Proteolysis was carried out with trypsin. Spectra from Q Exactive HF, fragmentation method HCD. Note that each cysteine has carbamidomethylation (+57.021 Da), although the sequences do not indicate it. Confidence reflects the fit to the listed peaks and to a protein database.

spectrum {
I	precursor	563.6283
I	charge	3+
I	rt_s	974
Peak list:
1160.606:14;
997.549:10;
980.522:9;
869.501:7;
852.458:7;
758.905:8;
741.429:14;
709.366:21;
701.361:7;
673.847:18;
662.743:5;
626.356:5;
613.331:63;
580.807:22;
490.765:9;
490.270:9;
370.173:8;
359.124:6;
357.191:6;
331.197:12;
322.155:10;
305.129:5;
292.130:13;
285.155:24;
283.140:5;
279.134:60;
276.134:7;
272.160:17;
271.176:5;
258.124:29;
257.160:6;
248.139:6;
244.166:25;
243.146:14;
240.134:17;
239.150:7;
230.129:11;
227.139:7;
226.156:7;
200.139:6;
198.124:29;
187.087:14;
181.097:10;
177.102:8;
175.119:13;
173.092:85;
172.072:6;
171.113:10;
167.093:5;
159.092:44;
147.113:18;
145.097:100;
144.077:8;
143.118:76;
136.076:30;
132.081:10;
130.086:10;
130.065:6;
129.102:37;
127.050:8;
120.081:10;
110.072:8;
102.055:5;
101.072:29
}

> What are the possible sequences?
TAVAWYQQKPGQSPK (confident)

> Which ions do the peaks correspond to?
- a(2)+, 145.097
- b(2)+, 173.092
- int AV-CO, 143.118
- y(6)+, 613.331
- imm W, 159.092
- y(1)-H2O+, 129.102
- imm Y, 136.076
- int AW, 258.124
- imm Q, 101.072
- y(2)+, 244.166
- y(10)++, 580.807
- y(12)++, 709.366
- y(11)++, 673.847
- y(1)+, 147.113
- b(3)+, 272.160
- y(10)+, 1160.606
- y(7)+, 741.429
- int YQ, 292.130
- y(3)+, 331.197
- y(4)++, 230.129
- y(9)+, 997.549
- int AV, 171.113
- y(1)-NH3+, 130.086
- y(9)-H2O++, 490.270
- y(9)-NH3+, 980.522
- y(9)-NH3++, 490.765
- int PGQS, 370.173
- y(13)++, 758.905
- y(8)-NH3+, 852.458
- y(2)-H2O+, 226.156
- y(2)-NH3+, 227.139
- int VAW, 357.191
- int QK, 257.160
- int PGQ, 283.140